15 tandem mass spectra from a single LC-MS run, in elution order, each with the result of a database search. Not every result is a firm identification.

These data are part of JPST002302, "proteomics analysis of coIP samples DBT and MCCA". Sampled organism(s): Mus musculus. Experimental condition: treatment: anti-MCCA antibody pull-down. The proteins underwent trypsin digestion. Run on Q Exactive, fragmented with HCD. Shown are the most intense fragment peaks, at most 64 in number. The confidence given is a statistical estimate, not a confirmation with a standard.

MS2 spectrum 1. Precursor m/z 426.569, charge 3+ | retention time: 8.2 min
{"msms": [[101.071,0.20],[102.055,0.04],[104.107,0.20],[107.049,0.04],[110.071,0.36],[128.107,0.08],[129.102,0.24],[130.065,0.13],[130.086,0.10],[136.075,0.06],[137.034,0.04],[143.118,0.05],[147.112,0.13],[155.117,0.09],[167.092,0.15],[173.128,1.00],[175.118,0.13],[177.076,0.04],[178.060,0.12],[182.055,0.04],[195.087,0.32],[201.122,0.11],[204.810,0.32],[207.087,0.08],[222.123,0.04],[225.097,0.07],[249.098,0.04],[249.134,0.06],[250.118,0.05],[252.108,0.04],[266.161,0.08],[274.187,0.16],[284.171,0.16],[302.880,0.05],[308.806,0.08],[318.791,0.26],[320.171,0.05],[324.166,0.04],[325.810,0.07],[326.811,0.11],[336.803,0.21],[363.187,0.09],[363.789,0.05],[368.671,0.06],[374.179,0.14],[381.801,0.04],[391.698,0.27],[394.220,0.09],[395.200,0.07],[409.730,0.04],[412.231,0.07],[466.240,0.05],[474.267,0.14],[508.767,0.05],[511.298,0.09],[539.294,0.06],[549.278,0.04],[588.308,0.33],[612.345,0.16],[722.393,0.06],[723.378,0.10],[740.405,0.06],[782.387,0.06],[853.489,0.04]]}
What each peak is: 147.112 y1 +K, 284.171 y2 +H, 412.231 y3 +Q, 511.298 y4 +V, 612.345 y5 +T, 740.405 y6 +Q, 853.489 y7 +I, 539.294 y9^2 +AH(ox), 201.122 b2 +TV, 129.102 y1-H2O, 130.086 y1-NH3, 266.161 y2-H2O, 394.220 y3-H2O, 395.200 y3-NH3, 722.393 y6-H2O, 723.378 y6-NH3, 173.128 a2, 324.166 int VAH(ox), 466.240 int AH(ox)IQ, 101.071 imm Q, 110.071 imm H
Peptide candidates:
  TVAH(ox)IQTVQHK - 0.75

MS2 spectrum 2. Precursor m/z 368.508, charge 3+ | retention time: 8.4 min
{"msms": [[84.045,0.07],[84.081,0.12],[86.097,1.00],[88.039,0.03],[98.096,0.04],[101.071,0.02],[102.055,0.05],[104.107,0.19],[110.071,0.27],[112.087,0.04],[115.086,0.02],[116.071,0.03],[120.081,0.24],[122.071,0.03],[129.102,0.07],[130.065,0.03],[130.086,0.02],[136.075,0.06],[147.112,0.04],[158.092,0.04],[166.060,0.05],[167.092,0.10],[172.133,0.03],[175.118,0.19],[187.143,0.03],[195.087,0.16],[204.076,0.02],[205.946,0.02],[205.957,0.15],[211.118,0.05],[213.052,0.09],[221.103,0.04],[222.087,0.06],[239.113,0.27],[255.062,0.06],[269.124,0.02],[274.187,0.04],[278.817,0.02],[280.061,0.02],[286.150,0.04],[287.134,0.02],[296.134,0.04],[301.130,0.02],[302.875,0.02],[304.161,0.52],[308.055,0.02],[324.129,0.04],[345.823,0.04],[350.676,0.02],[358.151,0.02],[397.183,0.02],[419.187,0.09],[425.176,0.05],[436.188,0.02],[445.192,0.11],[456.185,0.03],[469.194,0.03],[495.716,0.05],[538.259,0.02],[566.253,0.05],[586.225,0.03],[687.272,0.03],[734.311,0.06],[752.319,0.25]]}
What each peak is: 175.118 y1 +R, 304.161 y2 +E, 419.187 y3 +D, 566.253 y4 +F, 752.319 y6 +GQ(deam), 445.192 y7^2 +H, 495.716 y8^2 +T, 538.259 b5, 158.092 y1-NH3, 286.150 y2-H2O, 287.134 y2-NH3, 734.311 y6-H2O, 436.188 y7-H2O^2, 187.143 a2, 167.092 int HG-CO, 195.087 int HG, 211.118 int TH-CO, 221.103 int TH-H2O, 239.113 int TH, 296.134 int THG, 324.129 int HGQ(deam), 425.176 int THGQ(deam), 84.045 imm E-H2O, 86.097 imm L/I, 88.039 imm D, 102.055 imm E, 110.071 imm H, 112.087 imm R-NH3, 120.081 imm F
Peptide candidates:
  ITHGQ(deam)FDER - 0.98
Matched intensity: 72% | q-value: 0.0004

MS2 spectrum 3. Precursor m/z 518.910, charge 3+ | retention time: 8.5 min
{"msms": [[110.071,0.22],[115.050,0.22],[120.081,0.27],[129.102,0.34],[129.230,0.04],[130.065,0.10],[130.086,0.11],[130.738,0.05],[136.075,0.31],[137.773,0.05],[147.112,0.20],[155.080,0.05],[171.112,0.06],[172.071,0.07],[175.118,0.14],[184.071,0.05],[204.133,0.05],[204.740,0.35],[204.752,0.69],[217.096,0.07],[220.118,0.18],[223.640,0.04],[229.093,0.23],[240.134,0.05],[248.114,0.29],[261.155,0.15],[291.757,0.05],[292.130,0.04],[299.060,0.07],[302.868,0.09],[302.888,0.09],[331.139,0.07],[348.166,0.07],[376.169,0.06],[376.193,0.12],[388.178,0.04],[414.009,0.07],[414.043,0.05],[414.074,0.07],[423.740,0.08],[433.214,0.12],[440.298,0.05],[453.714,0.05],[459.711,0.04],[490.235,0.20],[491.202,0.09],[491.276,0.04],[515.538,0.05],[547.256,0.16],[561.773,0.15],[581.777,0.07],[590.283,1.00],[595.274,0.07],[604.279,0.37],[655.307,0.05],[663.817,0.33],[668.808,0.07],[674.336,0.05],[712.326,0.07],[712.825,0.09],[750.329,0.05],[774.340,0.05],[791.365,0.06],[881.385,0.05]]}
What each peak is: 175.118 y1 +R, 376.193 y4 +GGS, 433.214 y5 +G, 490.235 y6 +G, 547.256 y7 +G, 604.279 y8 +G, 881.385 y11 +GGY, 561.773 y13^2 +GR(me2), 590.283 y14^2 +G, 663.817 y15^2 +F, 115.050 b2 +GG, 229.093 b3 +N, 674.336 b7, 655.307 y15-NH3^2, 712.326 y16-NH3^2, 172.071 int GN, 120.081 imm F, 136.075 imm Y, 712.825 y16-NH3^2+i
Peptide candidates:
  GGNFGGR(me2)GGYGGGGGGSR - 0.85
Matched intensity: 46% | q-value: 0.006

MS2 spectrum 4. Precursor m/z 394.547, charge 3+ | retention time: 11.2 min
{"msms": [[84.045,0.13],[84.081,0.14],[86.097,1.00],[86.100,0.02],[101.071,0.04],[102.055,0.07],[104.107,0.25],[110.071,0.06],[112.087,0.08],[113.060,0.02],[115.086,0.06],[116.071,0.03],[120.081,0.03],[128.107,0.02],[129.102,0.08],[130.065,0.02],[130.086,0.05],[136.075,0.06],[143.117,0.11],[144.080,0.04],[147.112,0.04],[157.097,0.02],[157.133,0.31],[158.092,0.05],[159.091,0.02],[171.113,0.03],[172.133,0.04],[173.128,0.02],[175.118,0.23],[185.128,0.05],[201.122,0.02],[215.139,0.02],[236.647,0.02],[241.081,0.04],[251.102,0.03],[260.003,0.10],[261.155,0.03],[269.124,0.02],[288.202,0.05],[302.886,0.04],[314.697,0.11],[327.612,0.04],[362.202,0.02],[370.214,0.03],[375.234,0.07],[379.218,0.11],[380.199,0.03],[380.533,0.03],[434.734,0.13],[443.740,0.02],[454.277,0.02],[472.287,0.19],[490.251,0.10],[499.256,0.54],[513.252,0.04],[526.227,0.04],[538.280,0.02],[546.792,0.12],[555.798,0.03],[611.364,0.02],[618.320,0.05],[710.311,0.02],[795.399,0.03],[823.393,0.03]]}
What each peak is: 175.118 y1 +R, 288.202 y2 +L, 375.234 y3 +S, 472.287 y4 +P, 236.647 y4^2, 314.697 y5^2 +R, 379.218 y6^2 +E, 434.734 y7^2 +E(-h2o), 499.256 y8^2 +E, 555.798 y9^2 +L, 185.128 b2 +AL, 158.092 y1-NH3, 454.277 y4-H2O, 611.364 y5-NH3, 370.214 y6-H2O^2, 490.251 y8-H2O^2, 546.792 y9-H2O^2, 157.133 a2, 173.128 int SL-CO, 201.122 int SL, 241.081 int EE(-h2o), 526.227 int EE(-h2o)ER, 84.045 imm E-H2O, 86.097 imm L/I, 102.055 imm E, 112.087 imm R-NH3
Peptide candidates:
  ALEE(-h2o)ERPSLR - 0.50
  ALEEE(-h2o)RPSLR - 0.25
  ALE(-h2o)EERPSLR - 0.10
The peaks do not settle the modification site.

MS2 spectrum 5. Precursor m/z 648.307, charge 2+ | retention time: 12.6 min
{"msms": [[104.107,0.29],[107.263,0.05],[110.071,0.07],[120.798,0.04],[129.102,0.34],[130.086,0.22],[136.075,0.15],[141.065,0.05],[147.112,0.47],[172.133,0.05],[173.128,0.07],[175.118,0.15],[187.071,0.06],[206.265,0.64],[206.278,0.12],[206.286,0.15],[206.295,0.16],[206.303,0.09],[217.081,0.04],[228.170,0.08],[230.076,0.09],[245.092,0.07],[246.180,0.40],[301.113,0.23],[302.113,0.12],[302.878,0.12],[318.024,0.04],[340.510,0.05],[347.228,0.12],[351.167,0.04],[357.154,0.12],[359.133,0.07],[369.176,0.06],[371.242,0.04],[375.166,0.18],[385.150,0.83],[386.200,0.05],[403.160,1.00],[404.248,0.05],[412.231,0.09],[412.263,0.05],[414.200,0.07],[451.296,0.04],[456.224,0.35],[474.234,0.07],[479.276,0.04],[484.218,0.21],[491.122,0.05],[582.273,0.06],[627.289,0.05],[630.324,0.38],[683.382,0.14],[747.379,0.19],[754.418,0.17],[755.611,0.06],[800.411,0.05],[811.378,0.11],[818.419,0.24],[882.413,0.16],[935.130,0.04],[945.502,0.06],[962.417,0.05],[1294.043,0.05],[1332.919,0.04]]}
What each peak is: 175.118 y1 +R, 582.273 y4 +M(diox)LM, 811.378 y6 +TQ, 882.413 y7 +A, 187.071 b2 +AD, 301.113 b3 +N, 414.200 b4 +L, 386.200 a4
Peptide candidates:
  ADNLATQM(diox)LMR - 0.25
  ADNLATQMLM(diox)R - 0.15
The peaks do not settle the modification site.

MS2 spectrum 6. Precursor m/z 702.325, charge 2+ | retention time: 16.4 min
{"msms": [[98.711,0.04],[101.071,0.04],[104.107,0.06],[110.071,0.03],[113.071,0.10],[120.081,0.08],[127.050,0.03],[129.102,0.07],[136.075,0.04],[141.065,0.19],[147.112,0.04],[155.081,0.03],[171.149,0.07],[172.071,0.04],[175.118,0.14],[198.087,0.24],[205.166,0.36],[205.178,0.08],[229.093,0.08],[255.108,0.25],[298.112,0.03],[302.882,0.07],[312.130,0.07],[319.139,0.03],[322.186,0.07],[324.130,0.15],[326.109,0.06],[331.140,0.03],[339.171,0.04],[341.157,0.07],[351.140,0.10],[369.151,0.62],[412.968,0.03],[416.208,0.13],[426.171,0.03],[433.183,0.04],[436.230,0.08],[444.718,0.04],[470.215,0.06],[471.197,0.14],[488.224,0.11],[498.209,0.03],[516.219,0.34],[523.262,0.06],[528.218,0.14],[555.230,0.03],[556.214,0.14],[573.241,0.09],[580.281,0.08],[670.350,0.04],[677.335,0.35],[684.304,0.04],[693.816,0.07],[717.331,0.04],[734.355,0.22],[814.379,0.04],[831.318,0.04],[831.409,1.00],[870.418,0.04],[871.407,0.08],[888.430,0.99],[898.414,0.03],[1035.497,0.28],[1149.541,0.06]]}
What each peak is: 175.118 y1 +R, 322.186 y2 +F, 436.230 y3 +N, 523.262 y4 +S, 580.281 y5 +G, 677.335 y6 +P, 734.355 y7 +G, 831.409 y8 +P, 416.208 y8^2, 888.430 y9 +G, 444.718 y9^2, 1035.497 y10 +F, 1149.541 y11 +N, 141.065 b2 +(+26)-GG, 198.087 b3 +G, 255.108 b4 +G, 369.151 b5 +N, 516.219 b6 +F, 573.241 b7 +G, 717.331 y7-NH3, 814.379 y8-NH3, 870.418 y9-H2O, 871.407 y9-NH3, 351.140 b5-H2O, 498.209 b6-H2O, 555.230 b7-H2O, 556.214 b7-NH3, 113.071 a2, 341.157 a5, 488.224 a6, 693.816 precursor-NH3^2, 155.081 int GP, 172.071 int GN, 229.093 int GGN, 319.139 int GNF, 120.081 imm F
Peptide candidates:
  (+26)-GGGGNFGPGPGSNFR - 0.85
Matched intensity: 77% | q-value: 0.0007

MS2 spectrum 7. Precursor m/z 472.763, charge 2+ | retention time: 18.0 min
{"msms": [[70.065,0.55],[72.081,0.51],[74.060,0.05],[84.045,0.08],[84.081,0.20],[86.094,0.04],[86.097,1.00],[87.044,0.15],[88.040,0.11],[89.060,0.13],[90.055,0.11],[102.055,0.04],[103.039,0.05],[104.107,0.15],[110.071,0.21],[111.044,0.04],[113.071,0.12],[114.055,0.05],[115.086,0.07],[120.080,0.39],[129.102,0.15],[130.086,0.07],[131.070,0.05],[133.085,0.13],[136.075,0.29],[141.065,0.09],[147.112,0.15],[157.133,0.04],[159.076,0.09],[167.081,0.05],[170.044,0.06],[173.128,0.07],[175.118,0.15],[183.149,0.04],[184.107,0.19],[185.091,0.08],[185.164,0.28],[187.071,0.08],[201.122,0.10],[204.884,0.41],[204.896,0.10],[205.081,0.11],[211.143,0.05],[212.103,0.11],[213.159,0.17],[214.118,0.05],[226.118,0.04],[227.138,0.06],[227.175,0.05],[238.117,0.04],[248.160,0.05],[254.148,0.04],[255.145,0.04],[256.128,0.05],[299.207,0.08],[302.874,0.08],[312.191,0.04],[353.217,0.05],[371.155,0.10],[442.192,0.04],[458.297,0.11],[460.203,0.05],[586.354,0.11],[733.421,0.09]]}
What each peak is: 147.112 y1 +K, 248.160 y2 +T, 458.297 y4 +PL, 586.354 y6 +GA, 733.421 y7 +F, 141.065 b1 +(+26)-N, 212.103 b2 +A, 129.102 y1-H2O, 130.086 y1-NH3, 113.071 a1, 184.107 a2, 226.118 int GAP, 312.191 int PLT, 70.065 imm P, 74.060 imm T, 84.081 imm K-NH3, 86.097 imm L/I, 120.080 imm F
Peptide candidates:
  (+26)-NAFGAPLTK - 0.70

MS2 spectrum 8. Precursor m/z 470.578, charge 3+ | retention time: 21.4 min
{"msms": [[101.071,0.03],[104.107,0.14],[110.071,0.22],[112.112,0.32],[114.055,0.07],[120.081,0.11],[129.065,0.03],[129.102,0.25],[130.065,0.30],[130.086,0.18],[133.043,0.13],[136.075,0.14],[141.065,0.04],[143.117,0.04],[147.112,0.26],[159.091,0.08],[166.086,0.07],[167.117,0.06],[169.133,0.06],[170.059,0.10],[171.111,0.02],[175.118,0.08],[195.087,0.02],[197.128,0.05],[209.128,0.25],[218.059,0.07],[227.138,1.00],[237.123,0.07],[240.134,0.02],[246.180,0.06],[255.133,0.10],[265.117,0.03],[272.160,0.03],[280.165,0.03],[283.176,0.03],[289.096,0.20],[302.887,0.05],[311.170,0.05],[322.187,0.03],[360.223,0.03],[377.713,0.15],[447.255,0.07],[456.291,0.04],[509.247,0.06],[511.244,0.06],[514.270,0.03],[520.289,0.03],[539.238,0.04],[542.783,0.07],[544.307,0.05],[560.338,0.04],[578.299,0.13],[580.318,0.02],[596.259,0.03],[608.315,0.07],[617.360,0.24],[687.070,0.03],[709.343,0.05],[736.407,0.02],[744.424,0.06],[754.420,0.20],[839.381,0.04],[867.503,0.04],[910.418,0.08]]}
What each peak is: 147.112 y1 +K, 246.180 y2 +V, 360.223 y3 +N, 447.255 y4 +S, 560.338 y5 +L, 617.360 y6 +G, 754.420 y7 +H, 377.713 y7^2, 867.503 y8 +I, 514.270 y9^2 +C(cam), 542.783 y10^2 +G, 578.299 y11^2 +A, 255.133 b2 +(+26)-DL, 129.102 y1-H2O, 130.086 y1-NH3, 272.160 y5-NH3^2, 736.407 y7-H2O, 237.123 b2-H2O, 114.055 a1, 227.138 a2, 101.071 int AG-CO, 129.065 int AG, 143.117 int GL-CO, 171.111 int GL, 195.087 int HG, 218.059 int GC(cam), 289.096 int AGC(cam), 110.071 imm H, 133.043 imm C(cam)
Peptide candidates:
  (+26)-DLAGC(cam)IHGLSNVK - 0.85
Matched intensity: 59% | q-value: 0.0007

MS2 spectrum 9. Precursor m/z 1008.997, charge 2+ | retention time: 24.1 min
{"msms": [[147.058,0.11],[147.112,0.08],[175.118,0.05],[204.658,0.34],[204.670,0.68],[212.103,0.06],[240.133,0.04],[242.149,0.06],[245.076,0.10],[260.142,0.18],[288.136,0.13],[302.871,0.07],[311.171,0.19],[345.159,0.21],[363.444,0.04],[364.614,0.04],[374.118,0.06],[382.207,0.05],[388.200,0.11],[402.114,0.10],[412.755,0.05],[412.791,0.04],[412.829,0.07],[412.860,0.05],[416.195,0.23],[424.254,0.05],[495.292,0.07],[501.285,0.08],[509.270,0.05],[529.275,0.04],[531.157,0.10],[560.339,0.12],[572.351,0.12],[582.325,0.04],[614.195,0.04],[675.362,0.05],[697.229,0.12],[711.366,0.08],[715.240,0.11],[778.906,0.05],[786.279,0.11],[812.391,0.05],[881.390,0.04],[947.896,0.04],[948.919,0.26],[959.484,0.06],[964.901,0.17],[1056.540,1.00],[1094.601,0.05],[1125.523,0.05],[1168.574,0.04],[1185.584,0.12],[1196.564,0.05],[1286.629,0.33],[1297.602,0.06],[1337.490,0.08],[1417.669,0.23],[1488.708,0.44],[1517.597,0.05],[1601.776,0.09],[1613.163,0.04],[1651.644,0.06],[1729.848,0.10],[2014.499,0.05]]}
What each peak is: 175.118 y1 +R, 572.351 y5, 959.484 y10, 1056.540 y11 +P, 1185.584 y12 +E, 1286.629 y13 +T, 1417.669 y14 +M, 1488.708 y15 +A, 1601.776 y16 +I, 1729.848 y18 +GA, 288.136 b2 +C(pam)I, 345.159 b3 +G, 416.195 b4 +A, 529.275 b5 +I, 147.058 a1, 260.142 a2, 388.200 a4, 501.285 a5, 242.149 int LQ
Peptide candidates:
  C(pam)IGAIAMTEPGAGSDLQGVR - 0.75

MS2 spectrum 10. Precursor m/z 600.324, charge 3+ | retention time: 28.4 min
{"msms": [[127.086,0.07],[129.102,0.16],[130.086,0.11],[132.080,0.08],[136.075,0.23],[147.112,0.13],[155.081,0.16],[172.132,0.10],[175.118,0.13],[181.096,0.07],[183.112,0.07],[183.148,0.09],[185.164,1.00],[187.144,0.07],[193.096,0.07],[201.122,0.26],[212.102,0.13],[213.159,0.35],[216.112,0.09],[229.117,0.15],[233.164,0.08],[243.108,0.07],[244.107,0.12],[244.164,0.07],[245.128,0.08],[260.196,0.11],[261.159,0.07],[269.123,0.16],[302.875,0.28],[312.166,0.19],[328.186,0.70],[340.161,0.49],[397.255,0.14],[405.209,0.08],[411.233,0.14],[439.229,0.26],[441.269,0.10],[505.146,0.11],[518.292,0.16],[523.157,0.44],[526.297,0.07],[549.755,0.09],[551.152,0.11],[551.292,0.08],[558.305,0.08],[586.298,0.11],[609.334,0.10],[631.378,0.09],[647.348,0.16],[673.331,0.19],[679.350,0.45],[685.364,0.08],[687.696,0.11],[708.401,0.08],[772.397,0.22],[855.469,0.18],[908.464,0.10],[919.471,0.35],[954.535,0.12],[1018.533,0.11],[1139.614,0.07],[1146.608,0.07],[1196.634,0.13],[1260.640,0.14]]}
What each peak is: 147.112 y1 +K, 260.196 y2 +L, 397.255 y3 +H, 526.297 y4 +E, 673.331 y5 +M(ox), 772.397 y6 +V, 919.471 y7 +F, 1018.533 y8 +V, 1260.640 y12, 679.350 y13^2 +P, 213.159 b2 +VI, 328.186 b3 +D, 441.269 b4 +L, 129.102 y1-H2O, 130.086 y1-NH3, 609.334 y5-CH4SO, 708.401 y6-CH4SO, 855.469 y7-CH4SO, 954.535 y8-CH4SO, 1139.614 y11-CH4SO, 1196.634 y12-CH4SO, 647.348 y13-CH4SO^2, 185.164 a2, 212.102 int PGG, 243.108 int GGGA, 269.123 int PGGG, 340.161 int PGGGA, 439.229 int PGGGAV
Peptide candidates:
  VIDLPGGGAVFVM(ox)EHLK picked at isotope +1 - 0.99
Matched intensity: 59% | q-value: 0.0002

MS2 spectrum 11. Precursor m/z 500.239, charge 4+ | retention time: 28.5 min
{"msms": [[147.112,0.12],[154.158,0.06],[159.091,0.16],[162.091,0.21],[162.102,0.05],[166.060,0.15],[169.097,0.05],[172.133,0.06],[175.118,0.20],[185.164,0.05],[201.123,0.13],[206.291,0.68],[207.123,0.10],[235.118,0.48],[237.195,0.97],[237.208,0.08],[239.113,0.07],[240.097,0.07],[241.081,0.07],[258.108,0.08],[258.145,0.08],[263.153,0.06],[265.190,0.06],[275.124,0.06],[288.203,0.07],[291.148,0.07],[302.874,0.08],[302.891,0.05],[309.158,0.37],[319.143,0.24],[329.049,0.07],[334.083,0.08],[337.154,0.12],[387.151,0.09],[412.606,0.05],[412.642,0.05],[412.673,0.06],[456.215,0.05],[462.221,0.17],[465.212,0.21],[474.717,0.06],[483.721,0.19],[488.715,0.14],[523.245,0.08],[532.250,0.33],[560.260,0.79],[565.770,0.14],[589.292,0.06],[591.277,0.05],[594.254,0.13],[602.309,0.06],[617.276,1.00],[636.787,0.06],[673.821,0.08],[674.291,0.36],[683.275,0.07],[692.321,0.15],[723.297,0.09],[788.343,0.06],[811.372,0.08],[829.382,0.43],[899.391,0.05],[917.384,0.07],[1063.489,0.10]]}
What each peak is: 147.112 y1 +K, 591.277 y4 +EWE, 692.321 y5 +T, 829.382 y6 +H, 483.721 y7^2 +H, 1063.489 y8 +P, 532.250 y8^2, 337.154 b2 +(ac)-FF, 465.212 b3 +Q, 594.254 b4 +E, 723.297 b5 +E, 258.145 y2-H2O, 811.372 y6-H2O, 474.717 y7-H2O^2, 523.245 y8-H2O^2, 319.143 b2-H2O, 162.091 a1, 309.158 a2, 387.151 int QEE, 788.343 int PHHTEW, 159.091 imm W
Peptide candidates:
  (ac)-FFQEEVIPHHTEWEK - 0.85
Matched intensity: 32% | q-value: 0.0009

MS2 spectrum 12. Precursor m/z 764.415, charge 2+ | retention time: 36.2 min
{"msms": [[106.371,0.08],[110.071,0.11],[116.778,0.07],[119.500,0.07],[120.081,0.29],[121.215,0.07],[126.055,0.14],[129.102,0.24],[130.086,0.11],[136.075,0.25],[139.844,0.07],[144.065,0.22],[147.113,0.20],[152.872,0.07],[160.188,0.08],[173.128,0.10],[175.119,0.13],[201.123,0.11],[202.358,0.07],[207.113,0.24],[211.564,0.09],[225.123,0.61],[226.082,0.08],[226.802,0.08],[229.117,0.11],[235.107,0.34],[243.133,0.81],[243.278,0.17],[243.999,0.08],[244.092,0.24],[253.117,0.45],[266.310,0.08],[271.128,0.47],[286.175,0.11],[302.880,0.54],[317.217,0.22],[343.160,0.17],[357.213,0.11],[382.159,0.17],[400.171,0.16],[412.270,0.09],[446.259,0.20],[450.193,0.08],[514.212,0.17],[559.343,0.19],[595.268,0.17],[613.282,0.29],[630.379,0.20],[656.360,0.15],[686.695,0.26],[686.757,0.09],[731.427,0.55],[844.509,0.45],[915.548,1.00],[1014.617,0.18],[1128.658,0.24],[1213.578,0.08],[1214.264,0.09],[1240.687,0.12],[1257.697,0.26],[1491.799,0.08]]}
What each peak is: 147.113 y1 +K, 317.217 y3 +GL, 446.259 y4 +E, 559.343 y5 +L, 630.379 y6 +A, 731.427 y7 +T, 844.509 y8 +I, 915.548 y9 +A, 1014.617 y10 +V, 1128.658 y11 +N, 1257.697 y12 +E, 271.128 b2 +(ac)-EV, 400.171 b3 +E, 514.212 b4 +N, 613.282 b5 +V, 129.102 y1-H2O, 130.086 y1-NH3, 357.213 y7-H2O^2, 253.117 b2-H2O, 382.159 b3-H2O, 595.268 b5-H2O, 144.065 a1, 243.133 a2, 201.123 int VE-CO, 226.082 int EN-H2O, 229.117 int VE, 244.092 int EN, 286.175 int AIT, 343.160 int VEN
Peptide candidates:
  (ac)-EVENVAITALEGLK - 0.70

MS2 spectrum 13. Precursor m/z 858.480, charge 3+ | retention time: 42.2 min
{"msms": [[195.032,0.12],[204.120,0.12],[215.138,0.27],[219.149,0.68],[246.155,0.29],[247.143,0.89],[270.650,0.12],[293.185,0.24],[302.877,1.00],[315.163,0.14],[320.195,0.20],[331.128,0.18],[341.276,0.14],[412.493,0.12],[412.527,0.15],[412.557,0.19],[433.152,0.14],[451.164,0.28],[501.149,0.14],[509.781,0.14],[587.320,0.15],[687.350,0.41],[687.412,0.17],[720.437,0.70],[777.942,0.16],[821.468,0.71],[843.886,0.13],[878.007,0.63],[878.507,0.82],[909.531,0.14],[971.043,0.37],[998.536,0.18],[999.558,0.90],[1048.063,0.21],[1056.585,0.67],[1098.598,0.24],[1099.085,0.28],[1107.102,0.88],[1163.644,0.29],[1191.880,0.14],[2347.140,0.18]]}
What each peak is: 246.155 y2 +AR, 720.437 y13^2, 777.942 y14^2 +D, 821.468 y15^2 +S, 878.007 y16^2 +L, 971.043 y17^2 +W, 999.558 y18^2 +G, 1056.585 y19^2 +N, 1107.102 y20^2 +T, 1163.644 y21^2 +I, 247.143 b2 +VF, 998.536 y9-NH3, 1048.063 y19-NH3^2, 1098.598 y20-NH3^2, 219.149 a2, 215.138 int IT, 315.163 int VTN, 878.507 y16^2+i
Peptide candidates:
  VFITNGWLSDLVIVVAVTNREAR picked at isotope +1 - 0.90
Matched intensity: 65% | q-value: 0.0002

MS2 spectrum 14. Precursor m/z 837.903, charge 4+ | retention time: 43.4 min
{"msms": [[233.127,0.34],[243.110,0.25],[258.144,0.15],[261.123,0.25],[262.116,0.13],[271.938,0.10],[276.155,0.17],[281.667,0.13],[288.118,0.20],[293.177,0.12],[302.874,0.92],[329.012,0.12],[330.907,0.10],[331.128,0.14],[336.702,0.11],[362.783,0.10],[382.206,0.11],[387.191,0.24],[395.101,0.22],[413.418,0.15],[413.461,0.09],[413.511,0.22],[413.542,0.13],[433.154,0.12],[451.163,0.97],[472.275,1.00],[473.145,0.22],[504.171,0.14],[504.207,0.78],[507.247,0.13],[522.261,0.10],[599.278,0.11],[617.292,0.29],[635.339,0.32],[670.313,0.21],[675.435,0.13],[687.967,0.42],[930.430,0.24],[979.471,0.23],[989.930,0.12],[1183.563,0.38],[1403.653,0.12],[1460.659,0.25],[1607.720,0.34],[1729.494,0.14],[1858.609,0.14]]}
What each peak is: 276.155 y2 +EK, 472.275 y4 +PV, 635.339 y5 +Y, 979.471 y8 +NTE, 1183.563 y10 +GF, 1403.653 y12 +GY, 1460.659 y13 +G, 1607.720 y14 +F, 261.123 b2 +(ac)-AF, 504.207 b5 +AGD, 617.292 b6 +I, 930.430 b9 +ANQ, 258.144 y2-H2O, 243.110 b2-H2O, 599.278 b6-H2O, 670.313 b7-H2O, 233.127 a2, 262.116 int FN, 288.118 int ATD
Peptide candidates:
  (ac)-AFAGDIANQLATDAVQIFGGYGFNTEYPVEK - 0.35

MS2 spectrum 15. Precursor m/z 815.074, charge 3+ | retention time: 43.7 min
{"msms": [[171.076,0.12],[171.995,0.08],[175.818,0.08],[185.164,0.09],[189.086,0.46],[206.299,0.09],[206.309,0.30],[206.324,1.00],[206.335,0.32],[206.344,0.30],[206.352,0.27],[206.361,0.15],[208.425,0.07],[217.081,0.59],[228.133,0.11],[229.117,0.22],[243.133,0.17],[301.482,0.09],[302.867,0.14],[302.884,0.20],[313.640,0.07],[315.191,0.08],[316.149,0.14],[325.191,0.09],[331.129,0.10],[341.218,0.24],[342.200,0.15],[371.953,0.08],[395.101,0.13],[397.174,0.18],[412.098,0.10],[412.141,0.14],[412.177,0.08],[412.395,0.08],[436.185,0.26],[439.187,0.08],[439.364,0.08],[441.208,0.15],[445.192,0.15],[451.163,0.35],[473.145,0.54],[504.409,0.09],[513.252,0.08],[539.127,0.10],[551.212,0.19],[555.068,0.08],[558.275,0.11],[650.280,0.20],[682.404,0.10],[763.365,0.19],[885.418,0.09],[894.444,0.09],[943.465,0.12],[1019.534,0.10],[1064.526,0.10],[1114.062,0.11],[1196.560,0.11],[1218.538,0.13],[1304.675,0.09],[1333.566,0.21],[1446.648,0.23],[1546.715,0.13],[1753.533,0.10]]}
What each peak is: 436.185 y3 +C(cam)EK, 551.212 y4 +D, 650.280 y5 +V, 763.365 y6 +L, 1196.560 y10, 1333.566 y11 +D(na), 1446.648 y12 +I, 943.465 y16^2, 1064.526 y18^2 +EL, 1114.062 y19^2 +V, 217.081 b2 +SE, 316.149 b3 +V, 445.192 b4 +E, 558.275 b5 +L, 1304.675 b12, 885.418 y15-NH3^2, 189.086 a2, 341.218 int LVQ, 342.200 int VEL
Peptide candidates:
  SEVELVQIVIDGVNYLVDC(cam)EK with a sodium ion in place of a proton (+21.982 Da); the site is not settled - 0.90